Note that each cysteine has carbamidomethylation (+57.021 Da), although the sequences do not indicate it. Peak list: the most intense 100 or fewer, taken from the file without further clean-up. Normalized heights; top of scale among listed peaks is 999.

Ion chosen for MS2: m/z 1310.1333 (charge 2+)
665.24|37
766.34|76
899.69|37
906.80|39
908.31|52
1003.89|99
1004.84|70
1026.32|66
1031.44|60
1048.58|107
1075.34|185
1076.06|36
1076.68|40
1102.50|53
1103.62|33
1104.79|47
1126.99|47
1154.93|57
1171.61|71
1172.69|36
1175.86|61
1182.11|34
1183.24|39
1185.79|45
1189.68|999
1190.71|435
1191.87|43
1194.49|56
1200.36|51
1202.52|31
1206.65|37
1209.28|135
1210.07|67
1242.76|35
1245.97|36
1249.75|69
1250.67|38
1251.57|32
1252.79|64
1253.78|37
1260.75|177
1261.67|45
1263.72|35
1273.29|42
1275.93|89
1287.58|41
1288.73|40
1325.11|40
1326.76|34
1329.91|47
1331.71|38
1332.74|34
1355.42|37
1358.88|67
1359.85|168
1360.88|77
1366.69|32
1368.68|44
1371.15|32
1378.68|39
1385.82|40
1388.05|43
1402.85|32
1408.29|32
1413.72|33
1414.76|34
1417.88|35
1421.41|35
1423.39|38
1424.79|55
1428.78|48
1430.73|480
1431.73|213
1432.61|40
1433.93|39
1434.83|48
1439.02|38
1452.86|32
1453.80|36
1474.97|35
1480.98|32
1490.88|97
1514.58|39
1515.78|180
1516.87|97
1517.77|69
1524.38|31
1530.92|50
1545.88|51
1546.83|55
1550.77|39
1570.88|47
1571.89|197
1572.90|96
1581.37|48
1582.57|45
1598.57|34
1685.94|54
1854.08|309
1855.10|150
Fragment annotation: y12 (1189.68), y14 +AV (1359.85), y16 +PD (1571.89), y17 +N (1685.94), y19 +PA (1854.08), b9 (1048.58), b11 +PD (1260.75), b12 +A (1331.71), b13 +V (1430.73), y12-H2O (1171.61), b13-NH3 (1413.72), y12 isotope (1190.71), b11 isotope (1261.67), b12 isotope (1332.74), y14 isotope (1360.88), b13-NH3 isotope (1414.76), b13 isotope (1431.73), y16 isotope (1572.90), y19 isotope (1855.10)
Ranking:
  KYSCQVPANPDAVPPSGGSTQVFGR (probable)
PTMs: only the fixed ones | Chemical formula: C113H175N33O37S | Calculated monoisotopic mass: 2618.2547 Da | Mass error: -1.0 ppm | Bond coverage: 6 of 24 | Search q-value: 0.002 | Protein: Kazal-like domain-containing protein (CHLRE_14g632450v5, A0A2K3CYT0) | Protein positions: 1000-1024 | Protein's organism: Chlamydomonas reinhardtii | Precursor neutral mass: 2618.252 Da

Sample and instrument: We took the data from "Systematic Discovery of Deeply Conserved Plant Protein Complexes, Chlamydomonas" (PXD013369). The sample under study is from Chlamydomonas reinhardtii. Enzyme: trypsin. Low-resolution MS/MS; allow 0.5 m/z on fragment masses.